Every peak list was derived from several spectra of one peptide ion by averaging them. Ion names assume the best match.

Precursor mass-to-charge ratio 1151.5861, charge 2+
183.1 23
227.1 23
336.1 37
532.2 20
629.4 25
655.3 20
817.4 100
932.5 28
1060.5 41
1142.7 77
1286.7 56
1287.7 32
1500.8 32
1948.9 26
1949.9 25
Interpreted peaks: 336.1 (b3-H2O), 629.4 (y6), 655.3 (b6), 817.4 (y8), 932.5 (y9), 1060.5 (y10), 1142.7 (p-H2O²⁺), 1286.7 (y12), 1287.7 (y12 isotope), 1500.8 (y14), 1948.9 (y18), 1949.9 (y18 isotope)
Sequence: HTDPGFFTILLQDGMGGLQVR
Certainty: 90%
Close rivals: nothing close
Modifications: none
Elemental formula: C103H160N28O30S
Calculated mass: 2301.1576 Da
Organism: Zea mays
Order taken from the database: H1-D3, P4-F6, T8-I9, G14-M15, G16-R21

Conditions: Sample origin: Zea mays. Peptide fragmentation: HCD. Fragment m/z values are accurate only to about 0.5.